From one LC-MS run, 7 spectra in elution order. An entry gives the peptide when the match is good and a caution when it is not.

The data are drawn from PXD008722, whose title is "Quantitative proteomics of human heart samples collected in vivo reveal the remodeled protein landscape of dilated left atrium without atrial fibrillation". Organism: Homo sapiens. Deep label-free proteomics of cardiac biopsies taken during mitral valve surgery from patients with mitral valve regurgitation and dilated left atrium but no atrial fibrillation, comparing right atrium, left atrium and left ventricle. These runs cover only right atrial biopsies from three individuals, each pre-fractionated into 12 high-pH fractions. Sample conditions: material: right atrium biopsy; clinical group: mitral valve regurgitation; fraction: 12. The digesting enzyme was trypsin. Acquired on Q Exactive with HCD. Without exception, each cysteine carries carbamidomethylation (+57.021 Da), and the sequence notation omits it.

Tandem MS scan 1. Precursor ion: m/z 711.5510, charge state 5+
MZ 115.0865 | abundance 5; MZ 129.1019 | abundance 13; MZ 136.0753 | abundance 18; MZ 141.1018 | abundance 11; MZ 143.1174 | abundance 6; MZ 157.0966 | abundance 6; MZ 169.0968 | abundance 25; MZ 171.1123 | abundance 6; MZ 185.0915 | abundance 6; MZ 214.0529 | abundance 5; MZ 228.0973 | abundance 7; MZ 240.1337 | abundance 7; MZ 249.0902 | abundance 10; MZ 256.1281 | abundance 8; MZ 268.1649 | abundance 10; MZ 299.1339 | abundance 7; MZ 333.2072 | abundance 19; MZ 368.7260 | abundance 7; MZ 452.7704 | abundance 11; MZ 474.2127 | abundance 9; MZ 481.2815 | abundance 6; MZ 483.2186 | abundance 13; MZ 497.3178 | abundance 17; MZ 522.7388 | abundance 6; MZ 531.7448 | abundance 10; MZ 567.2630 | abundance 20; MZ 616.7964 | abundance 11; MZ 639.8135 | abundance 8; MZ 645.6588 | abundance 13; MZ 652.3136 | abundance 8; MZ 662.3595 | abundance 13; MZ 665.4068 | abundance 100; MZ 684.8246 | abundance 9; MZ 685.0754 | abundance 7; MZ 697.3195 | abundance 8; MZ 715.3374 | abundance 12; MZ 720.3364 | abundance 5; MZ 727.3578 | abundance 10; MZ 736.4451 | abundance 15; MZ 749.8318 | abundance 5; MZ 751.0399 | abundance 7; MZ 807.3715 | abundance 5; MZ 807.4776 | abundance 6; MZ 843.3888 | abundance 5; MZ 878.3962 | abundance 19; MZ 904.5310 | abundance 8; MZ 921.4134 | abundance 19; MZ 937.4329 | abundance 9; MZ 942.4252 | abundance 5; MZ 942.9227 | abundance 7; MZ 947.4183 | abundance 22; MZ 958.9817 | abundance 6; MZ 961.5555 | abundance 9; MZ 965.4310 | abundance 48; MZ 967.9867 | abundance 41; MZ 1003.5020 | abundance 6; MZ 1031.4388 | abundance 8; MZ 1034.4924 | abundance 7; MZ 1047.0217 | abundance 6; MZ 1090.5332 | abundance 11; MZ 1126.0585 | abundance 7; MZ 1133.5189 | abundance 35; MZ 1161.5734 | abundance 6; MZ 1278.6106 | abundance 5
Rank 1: SRPQ[Deamidated]ASSYSPAVAASSAPATHTSYSEGPAAPAPKPR - favoured, 75%; or something unlisted - outside chance, 25%
Annotated peaks: 497.3178 [y4], 665.4068 [y6], 333.2072 [y6(2+)], 736.4451 [y7], 368.7260 [y7(2+)], 807.4776 [y8], 904.5310 [y9], 452.7704 [y9(2+)], 961.5555 [y10], 481.2815 [y10(2+)], 967.9867 [y19(2+)], 645.6588 [y19(3+)], 1003.5020 [y20(2+)], 1047.0217 [y21(2+)], 1090.5332 [y22(2+)], 727.3578 [y22(3+)], 1126.0585 [y23(2+)], 751.0399 [y23(3+)], 1161.5734 [y24(2+)], 715.3374 [b7], 878.3962 [b8], 965.4310 [b9], 483.2186 [b9(2+)], 531.7448 [b10(2+)], 1133.5189 [b11], 567.2630 [b11(2+)], 616.7964 [b12(2+)], 652.3136 [b13(2+)], 958.9817 [y19-H2O(2+)], 697.3195 [b7-H2O], 947.4183 [b9-H2O], 474.2127 [b9-H2O(2+)], 522.7388 [b10-H2O(2+)], 937.4329 [a9], 141.1018 [int(PA-CO)], 143.1174 [int(AV-CO)], 157.0966 [int(SP-CO)], 169.0968 [int(PA)], 171.1123 [int(AV)], 185.0915 [int(SP)], 240.1337 [int(APA)], 256.1281 [int(SPA)], 268.1649 [int(PAV)], 136.0753 [imm(Y)]

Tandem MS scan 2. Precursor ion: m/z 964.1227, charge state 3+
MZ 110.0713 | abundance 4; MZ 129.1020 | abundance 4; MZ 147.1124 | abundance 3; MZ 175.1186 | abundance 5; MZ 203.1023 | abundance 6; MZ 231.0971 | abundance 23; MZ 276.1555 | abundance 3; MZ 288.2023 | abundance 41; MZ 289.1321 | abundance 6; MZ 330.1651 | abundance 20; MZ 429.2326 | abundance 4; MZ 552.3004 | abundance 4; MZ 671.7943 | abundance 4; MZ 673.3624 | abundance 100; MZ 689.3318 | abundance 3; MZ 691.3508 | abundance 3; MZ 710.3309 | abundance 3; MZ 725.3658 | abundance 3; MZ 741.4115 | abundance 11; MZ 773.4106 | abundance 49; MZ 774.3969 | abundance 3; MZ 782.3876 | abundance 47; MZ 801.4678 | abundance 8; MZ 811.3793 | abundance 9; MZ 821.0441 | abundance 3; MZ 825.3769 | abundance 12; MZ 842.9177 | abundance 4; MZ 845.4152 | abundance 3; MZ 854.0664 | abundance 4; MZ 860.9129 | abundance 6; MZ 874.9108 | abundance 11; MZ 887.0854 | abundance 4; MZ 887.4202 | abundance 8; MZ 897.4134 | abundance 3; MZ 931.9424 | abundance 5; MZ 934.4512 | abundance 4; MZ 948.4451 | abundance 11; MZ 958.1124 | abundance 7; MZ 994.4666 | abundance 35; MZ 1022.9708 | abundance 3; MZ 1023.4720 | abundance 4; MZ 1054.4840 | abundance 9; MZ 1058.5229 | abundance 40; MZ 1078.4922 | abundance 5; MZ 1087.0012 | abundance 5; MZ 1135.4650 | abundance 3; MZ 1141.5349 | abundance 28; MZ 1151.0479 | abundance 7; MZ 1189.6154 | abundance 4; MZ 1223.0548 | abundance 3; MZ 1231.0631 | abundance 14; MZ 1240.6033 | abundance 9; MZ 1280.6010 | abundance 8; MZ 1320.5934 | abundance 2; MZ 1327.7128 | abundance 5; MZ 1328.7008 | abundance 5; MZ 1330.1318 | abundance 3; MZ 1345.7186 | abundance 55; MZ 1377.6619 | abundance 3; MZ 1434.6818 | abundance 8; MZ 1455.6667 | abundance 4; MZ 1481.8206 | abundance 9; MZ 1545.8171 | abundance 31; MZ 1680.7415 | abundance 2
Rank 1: TEVVCKQCEAHLGHVFPDGPGPNGQR with an M+1 precursor - secure, 99%
Mods: only the fixed ones
Formula: C122H189N39O39S2
Calculated mass: 2888.3446 Da
Annotated peaks: 175.1186 [y1], 725.3658 [y7], 782.3876 [y8], 897.4134 [y9], 994.4666 [y10], 1141.5349 [y11], 1240.6033 [y12], 1377.6619 [y13], 689.3318 [y13(2+)], 1434.6818 [y14], 842.9177 [y16(2+)], 1022.9708 [y19(2+)], 1087.0012 [y20(2+)], 1151.0479 [y21(2+)], 1231.0631 [y22(2+)], 1280.6010 [y23(2+)], 854.0664 [y23(3+)], 1330.1318 [y24(2+)], 887.0854 [y24(3+)], 231.0971 [b2], 330.1651 [b3], 429.2326 [b4], 845.4152 [b7], 671.7943 [b11(2+)], 1455.6667 [b12], 825.3769 [b14(2+)], 874.9108 [b15(2+)], 948.4451 [b16(2+)], 1054.4840 [b18(2+)], 934.4512 [y18-NH3(2+)], 1078.4922 [y20-NH3(2+)], 203.1023 [a2], 958.1124 [p-NH3(3+)], 289.1321 [int(CK)], 110.0713 [imm(H)], 887.4202 [y24(3+)+i], 1023.4720 [y19(2+)+i]

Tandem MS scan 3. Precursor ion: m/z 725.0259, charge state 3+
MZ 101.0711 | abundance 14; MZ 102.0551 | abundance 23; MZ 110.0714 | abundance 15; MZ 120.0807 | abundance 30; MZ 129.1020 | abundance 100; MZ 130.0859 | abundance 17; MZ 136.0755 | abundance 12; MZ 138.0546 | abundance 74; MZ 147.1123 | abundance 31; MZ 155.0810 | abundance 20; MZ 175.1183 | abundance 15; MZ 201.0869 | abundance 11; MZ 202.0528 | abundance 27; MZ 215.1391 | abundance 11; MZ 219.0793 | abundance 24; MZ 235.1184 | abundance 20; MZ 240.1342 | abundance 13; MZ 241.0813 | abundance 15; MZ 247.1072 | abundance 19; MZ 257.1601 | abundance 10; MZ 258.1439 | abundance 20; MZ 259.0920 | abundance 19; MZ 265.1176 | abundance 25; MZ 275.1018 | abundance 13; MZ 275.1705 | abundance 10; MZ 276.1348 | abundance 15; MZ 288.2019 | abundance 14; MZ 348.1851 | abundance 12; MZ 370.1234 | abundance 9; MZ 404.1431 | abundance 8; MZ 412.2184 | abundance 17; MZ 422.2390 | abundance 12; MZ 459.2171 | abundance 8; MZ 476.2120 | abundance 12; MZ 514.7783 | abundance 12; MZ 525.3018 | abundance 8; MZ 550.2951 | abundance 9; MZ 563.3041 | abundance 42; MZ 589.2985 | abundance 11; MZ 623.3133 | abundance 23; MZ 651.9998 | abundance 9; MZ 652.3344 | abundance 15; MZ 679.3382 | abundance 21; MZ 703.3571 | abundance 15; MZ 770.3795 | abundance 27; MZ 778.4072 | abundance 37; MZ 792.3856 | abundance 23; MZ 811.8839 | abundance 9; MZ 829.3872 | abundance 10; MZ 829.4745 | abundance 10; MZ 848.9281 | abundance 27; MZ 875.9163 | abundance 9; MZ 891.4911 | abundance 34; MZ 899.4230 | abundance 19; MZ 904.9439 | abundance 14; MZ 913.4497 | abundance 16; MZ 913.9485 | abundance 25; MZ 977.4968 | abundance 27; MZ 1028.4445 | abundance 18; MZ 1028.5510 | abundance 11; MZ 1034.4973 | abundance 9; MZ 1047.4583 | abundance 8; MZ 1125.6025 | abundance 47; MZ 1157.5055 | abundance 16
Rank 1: AM[Oxidation]KELAEEEPHLVEQFQK with an M+1 precursor - secure, 99%
Mods: oxidation on M2
Formula: C95H150N24O32S
Calculated mass: 2171.0569 Da
Annotated peaks: 147.1123 [y1], 275.1705 [y2], 422.2390 [y3], 550.2951 [y4], 679.3382 [y5], 778.4072 [y6], 891.4911 [y7], 1028.5510 [y8], 514.7783 [y8(2+)], 1125.6025 [y9], 563.3041 [y9(2+)], 792.3856 [y13(2+)], 848.9281 [y14(2+)], 913.4497 [y15(2+)], 977.4968 [y16(2+)], 651.9998 [y16(3+)], 219.0793 [b2], 476.2120 [b4], 589.2985 [b5], 1047.4583 [b9], 811.8839 [b14(2+)], 875.9163 [b15(2+)], 129.1020 [y1-H2O], 130.0859 [y1-NH3], 257.1601 [y2-H2O], 258.1439 [y2-NH3], 904.9439 [y15-NH3(2+)], 155.0810 [b2-CH4SO], 412.2184 [b4-CH4SO], 525.3018 [b5-CH4SO], 703.3571 [p-CH4SO(3+)], 201.0869 [int(AE)], 235.1184 [int(PH)], 241.0813 [int(EE-H2O)], 259.0920 [int(EE)], 276.1348 [int(M[Oxidation]K)], 101.0711 [imm(Q)], 102.0551 [imm(E)], 110.0714 [imm(H)], 120.0807 [imm(F)], 652.3344 [y16(3+)+i], 913.9485 [y15(2+)+i]

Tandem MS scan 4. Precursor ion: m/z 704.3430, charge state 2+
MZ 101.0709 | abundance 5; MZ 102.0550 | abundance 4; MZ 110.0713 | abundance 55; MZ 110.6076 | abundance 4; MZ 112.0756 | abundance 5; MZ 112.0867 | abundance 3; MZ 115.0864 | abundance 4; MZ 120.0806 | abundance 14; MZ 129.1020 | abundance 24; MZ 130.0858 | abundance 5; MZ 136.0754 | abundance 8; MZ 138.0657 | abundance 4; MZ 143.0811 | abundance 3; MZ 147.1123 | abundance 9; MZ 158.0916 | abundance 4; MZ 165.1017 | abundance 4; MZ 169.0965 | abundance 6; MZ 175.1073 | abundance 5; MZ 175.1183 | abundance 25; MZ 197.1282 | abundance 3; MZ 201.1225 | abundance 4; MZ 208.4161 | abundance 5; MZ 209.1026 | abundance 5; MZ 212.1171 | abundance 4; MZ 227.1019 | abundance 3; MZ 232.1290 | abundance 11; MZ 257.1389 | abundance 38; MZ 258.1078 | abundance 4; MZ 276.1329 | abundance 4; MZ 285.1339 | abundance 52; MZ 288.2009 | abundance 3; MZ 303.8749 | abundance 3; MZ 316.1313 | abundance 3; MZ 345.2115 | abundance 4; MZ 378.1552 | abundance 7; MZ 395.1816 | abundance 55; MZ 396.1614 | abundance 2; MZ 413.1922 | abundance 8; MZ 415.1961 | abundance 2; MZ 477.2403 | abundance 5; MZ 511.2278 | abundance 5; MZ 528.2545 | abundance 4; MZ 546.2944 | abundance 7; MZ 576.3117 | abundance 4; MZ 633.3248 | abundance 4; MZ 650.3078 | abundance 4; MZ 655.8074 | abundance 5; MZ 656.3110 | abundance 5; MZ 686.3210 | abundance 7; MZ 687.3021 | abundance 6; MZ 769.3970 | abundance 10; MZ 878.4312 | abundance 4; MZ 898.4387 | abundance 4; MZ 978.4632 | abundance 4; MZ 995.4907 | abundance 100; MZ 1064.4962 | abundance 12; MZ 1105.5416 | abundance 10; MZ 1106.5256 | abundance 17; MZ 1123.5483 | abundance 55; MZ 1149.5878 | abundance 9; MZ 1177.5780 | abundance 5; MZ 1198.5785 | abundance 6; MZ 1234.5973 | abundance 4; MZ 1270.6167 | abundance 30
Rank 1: HFQPEIQW[Trp->Kynurenin]YR - probable, 90%
Mods: oxidation to kynurenine on W8
Formula: C66H90N18O17
Calculated mass: 1406.6731 Da
Precursor error: -1.2 ppm
Annotated peaks: 175.1183 [y1], 528.2545 [y3], 656.3110 [y4], 769.3970 [y5], 898.4387 [y6], 995.4907 [y7], 1123.5483 [y8], 1270.6167 [y9], 285.1339 [b2], 413.1922 [b3], 158.0916 [y1-NH3], 511.2278 [y3-NH3], 978.4632 [y7-NH3], 1105.5416 [y8-H2O], 1106.5256 [y8-NH3], 395.1816 [b3-H2O], 396.1614 [b3-NH3], 257.1389 [a2], 227.1019 [int(PE)], 276.1329 [int(FQ)], 101.0709 [imm(Q)], 102.0550 [imm(E)], 110.0713 [imm(H)], 112.0867 [imm(R-NH3)], 120.0806 [imm(F)], 136.0754 [imm(Y)]

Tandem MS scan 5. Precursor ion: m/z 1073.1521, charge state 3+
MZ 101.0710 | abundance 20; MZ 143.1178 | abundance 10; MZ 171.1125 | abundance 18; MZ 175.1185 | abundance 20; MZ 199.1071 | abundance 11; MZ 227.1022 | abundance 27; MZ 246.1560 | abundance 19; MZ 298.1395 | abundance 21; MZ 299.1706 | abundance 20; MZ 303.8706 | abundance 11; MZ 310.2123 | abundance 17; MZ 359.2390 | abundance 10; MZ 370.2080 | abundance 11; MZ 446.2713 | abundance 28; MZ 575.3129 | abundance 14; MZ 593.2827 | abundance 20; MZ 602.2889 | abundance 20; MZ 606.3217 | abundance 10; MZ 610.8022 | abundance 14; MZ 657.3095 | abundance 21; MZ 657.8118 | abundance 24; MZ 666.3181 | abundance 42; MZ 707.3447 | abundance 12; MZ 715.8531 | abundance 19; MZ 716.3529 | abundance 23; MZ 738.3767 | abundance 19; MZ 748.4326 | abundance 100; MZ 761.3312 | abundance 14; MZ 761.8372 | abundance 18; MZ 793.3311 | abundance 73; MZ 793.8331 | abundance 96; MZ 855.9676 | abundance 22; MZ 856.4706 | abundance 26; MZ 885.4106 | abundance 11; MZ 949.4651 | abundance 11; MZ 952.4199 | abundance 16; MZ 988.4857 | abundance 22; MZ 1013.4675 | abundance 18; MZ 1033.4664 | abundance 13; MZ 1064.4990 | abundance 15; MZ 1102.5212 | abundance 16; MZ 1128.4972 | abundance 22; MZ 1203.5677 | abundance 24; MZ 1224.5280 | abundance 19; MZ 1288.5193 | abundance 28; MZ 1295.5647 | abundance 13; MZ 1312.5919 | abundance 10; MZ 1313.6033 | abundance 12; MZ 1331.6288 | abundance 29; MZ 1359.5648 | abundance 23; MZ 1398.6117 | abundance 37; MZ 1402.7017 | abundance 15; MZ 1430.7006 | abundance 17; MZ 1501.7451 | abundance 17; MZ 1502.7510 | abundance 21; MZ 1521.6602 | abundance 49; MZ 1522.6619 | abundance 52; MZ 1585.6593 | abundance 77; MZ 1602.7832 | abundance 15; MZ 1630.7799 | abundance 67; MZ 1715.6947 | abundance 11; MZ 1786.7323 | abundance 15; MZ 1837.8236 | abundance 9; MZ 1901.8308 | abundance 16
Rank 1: VAQAFREGENTQVAEPEACDQM[Oxidation]YESLAR with an M+2 precursor - secure, 99%
Mods: oxidation on M22
Formula: C133H207N39O50S2
Calculated mass: 3214.4295 Da
Annotated peaks: 175.1185 [y1], 246.1560 [y2], 359.2390 [y3], 446.2713 [y4], 575.3129 [y5], 738.3767 [y6], 885.4106 [y7], 1013.4675 [y8], 1128.4972 [y9], 1288.5193 [y10], 1359.5648 [y11], 1585.6593 [y13], 793.3311 [y13(2+)], 171.1125 [b2], 299.1706 [b3], 370.2080 [b4], 988.4857 [b9], 1102.5212 [b10], 1203.5677 [b11], 602.2889 [b11(2+)], 1331.6288 [b12], 666.3181 [b12(2+)], 1430.7006 [b13], 715.8531 [b13(2+)], 1501.7451 [b14], 1630.7799 [b15], 949.4651 [y8-CH4SO], 1064.4990 [y9-CH4SO], 1224.5280 [y10-CH4SO], 1295.5647 [y11-CH4SO], 1521.6602 [y13-CH4SO], 761.3312 [y13-CH4SO(2+)], 593.2827 [b11-H2O(2+)], 657.3095 [b12-H2O(2+)], 657.8118 [b12-NH3(2+)], 707.3447 [b13-NH3(2+)], 143.1178 [a2], 1402.7017 [a13], 1602.7832 [a15], 199.1071 [int(EP-CO)], 227.1022 [int(EP)], 298.1395 [int(AEP)], 101.0710 [imm(Q)], 716.3529 [b13(2+)+i], 761.8372 [y13-CH4SO(2+)+i], 793.8331 [y13(2+)+i], 1502.7510 [b14+i], 1522.6619 [y13-CH4SO+i]

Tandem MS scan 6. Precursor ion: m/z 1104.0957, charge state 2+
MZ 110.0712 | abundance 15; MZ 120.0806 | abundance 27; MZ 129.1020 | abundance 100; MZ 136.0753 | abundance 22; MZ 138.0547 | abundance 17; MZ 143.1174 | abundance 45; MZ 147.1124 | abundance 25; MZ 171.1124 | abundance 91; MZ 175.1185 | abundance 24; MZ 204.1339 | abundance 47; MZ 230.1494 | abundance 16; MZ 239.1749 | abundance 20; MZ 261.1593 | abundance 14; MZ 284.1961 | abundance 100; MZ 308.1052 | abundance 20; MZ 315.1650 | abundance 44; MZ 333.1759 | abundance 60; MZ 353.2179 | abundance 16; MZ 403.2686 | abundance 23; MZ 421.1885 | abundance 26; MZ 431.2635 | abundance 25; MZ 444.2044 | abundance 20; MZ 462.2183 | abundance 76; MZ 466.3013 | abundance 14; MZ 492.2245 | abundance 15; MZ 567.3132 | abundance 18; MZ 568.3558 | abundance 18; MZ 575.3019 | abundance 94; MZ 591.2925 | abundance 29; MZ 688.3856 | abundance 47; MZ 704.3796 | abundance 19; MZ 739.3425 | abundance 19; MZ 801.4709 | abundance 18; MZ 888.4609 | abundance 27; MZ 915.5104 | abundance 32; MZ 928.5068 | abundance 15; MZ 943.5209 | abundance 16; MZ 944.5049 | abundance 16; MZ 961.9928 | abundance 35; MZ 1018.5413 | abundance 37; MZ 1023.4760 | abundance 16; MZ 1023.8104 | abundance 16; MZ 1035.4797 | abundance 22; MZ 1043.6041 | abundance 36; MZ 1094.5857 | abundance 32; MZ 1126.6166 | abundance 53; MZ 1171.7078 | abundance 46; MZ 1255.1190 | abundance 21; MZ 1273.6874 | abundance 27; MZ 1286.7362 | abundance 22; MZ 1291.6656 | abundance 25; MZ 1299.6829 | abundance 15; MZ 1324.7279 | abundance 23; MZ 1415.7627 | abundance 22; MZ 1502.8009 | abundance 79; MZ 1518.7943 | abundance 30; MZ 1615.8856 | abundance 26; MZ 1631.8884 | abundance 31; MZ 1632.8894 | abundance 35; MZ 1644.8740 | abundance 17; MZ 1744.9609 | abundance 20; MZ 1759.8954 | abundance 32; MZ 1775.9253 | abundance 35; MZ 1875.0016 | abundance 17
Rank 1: AVLFCLSEDKKNIILEEGK with an M+1 precursor - secure, 99%
Mods: only the fixed ones
Formula: C98H164N24O31S
Calculated mass: 2205.1715 Da
Annotated peaks: 147.1124 [y1], 204.1339 [y2], 333.1759 [y3], 462.2183 [y4], 575.3019 [y5], 688.3856 [y6], 801.4709 [y7], 915.5104 [y8], 1043.6041 [y9], 1171.7078 [y10], 1286.7362 [y11], 1415.7627 [y12], 1502.8009 [y13], 1615.8856 [y14], 1775.9253 [y15], 888.4609 [y15(2+)], 961.9928 [y16(2+)], 1018.5413 [y17(2+)], 171.1124 [b2], 284.1961 [b3], 431.2635 [b4], 591.2925 [b5], 704.3796 [b6], 1035.4797 [b9], 1291.6656 [b11], 1518.7943 [b13], 1631.8884 [b14], 1744.9609 [b15], 129.1020 [y1-H2O], 315.1650 [y3-H2O], 444.2044 [y4-H2O], 928.5068 [b16-H2O(2+)], 143.1174 [a2], 403.2686 [a4], 1094.5857 [p-H2O(2+)], 261.1593 [int(LF)], 308.1052 [int(FC)], 421.1885 [int(LFC)], 120.0806 [imm(F)], 1632.8894 [b14+i]

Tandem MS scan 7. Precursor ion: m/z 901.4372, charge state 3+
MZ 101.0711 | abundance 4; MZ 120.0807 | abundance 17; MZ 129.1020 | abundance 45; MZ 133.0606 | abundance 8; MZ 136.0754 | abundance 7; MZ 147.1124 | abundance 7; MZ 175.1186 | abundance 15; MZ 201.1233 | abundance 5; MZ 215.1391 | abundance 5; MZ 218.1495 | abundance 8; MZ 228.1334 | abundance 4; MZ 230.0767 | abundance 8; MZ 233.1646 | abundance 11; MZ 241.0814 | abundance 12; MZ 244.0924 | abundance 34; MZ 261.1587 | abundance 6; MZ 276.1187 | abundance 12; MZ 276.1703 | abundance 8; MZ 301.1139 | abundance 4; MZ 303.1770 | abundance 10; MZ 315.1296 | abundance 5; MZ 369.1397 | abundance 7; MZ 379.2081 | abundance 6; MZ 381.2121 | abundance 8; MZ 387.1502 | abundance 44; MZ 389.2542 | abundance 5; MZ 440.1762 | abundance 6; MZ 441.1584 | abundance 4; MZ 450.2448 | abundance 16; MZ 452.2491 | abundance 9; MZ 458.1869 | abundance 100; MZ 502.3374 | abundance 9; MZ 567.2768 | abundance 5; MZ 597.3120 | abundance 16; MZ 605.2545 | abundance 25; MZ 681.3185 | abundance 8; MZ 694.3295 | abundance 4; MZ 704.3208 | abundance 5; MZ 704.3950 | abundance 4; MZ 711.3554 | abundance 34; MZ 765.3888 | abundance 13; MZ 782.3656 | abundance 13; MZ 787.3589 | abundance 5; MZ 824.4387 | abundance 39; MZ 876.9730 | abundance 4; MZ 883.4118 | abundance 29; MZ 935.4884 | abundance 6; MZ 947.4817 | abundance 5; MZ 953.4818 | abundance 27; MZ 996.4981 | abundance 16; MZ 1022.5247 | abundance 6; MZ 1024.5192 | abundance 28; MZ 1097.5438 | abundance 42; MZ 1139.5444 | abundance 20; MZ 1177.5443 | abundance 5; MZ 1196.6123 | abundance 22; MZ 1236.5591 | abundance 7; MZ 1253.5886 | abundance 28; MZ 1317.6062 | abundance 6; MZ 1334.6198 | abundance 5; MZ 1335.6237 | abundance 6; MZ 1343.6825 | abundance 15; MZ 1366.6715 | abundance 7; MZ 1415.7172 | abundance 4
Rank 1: IFKISDQDNDGTLNDAELNFFQR with an M+2 precursor - secure, 98%
Mods: none
Formula: C118H178N32O41
Calculated mass: 2699.2827 Da
Annotated peaks: 175.1186 [y1], 303.1770 [y2], 450.2448 [y3], 597.3120 [y4], 711.3554 [y5], 824.4387 [y6], 953.4818 [y7], 1024.5192 [y8], 1139.5444 [y9], 1253.5886 [y10], 1366.6715 [y11], 261.1587 [b2], 389.2542 [b3], 502.3374 [b4], 704.3950 [b6], 947.4817 [b8], 1334.6198 [b12], 694.3295 [y5-NH3], 1236.5591 [y10-NH3], 233.1646 [a2], 301.1139 [int(NDA)], 101.0711 [imm(Q)], 120.0807 [imm(F)], 1335.6237 [b12+i]